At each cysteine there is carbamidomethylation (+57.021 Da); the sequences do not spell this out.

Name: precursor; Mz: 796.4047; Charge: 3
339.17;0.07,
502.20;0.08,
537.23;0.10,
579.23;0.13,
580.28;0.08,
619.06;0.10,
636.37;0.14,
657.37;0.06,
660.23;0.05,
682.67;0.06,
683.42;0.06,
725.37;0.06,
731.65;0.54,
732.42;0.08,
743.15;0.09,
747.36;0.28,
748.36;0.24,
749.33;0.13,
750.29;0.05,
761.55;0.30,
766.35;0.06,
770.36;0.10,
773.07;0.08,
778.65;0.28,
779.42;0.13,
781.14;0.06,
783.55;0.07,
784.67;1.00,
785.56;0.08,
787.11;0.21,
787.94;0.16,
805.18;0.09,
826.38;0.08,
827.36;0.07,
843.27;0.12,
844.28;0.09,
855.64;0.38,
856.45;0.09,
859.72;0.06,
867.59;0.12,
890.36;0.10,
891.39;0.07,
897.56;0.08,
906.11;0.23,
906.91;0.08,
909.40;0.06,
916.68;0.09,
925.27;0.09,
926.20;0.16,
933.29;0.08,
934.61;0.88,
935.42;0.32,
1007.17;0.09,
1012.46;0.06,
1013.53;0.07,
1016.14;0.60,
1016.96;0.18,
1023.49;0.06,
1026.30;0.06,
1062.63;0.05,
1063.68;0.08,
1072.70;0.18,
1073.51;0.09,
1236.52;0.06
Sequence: ENLYGTTFPKPLENFVNFTR, confident
Elemental formula: C111H163N27O32
Mass error: -1.5 ppm
Share of listed intensity explained: 42%
Backbone bonds with an ion: 14 of 19
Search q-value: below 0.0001
Protein's organism: Magallana gigas
Precursor neutral mass: 2386.192 Da
Order taken from the database: E1-N2, P11-L12, N17-R20
Ion assignments:
339.17,b3-H2O
502.20,b4-H2O
537.23,y4
619.06,y10++
636.37,y5
660.23,b6-H2O
731.65,y12++
766.35,y6-NH3
783.55,y6
805.18,y13++
855.64,y14++
867.59,b15-H2O++
897.56,y7
906.11,y15++
909.40,b8-NH3
934.61,y16++
1007.17,y17-H2O++
1016.14,y17++
1023.49,b9
1026.30,y8
1063.68,y18-H2O++
1072.70,y18++
1236.52,y10

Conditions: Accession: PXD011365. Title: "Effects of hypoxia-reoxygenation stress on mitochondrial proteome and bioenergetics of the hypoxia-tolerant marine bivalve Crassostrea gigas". The sample derives from Magallana gigas. Recorded for this sample: material: gill mitochondria; extract: phosphoprotein-enriched mitochondrial proteins. The proteins were cleaved with trypsin. Fragments were measured at unit resolution, so match them within 0.5 m/z.